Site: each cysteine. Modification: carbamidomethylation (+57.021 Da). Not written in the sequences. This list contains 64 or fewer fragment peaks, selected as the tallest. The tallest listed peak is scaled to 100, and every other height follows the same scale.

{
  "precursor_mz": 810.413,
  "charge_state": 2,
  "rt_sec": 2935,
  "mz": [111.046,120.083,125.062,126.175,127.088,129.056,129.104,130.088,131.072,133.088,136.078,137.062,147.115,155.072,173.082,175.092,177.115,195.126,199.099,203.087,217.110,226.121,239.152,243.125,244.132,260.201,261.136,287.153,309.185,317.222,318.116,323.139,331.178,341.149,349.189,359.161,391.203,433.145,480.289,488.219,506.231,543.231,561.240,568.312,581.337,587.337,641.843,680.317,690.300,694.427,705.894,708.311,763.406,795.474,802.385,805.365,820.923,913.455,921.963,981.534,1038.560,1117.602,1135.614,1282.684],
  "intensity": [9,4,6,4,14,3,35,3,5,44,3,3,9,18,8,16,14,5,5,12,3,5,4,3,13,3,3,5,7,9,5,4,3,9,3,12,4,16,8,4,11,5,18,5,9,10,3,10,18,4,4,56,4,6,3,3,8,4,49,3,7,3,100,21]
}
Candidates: unknown
Neutral mass: 1618.811 Da

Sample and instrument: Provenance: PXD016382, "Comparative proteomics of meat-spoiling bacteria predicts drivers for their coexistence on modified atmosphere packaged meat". Proteins were subjected to digestion with trypsin. Recorded with HCD fragmentation (instrument: Q Exactive HF-X).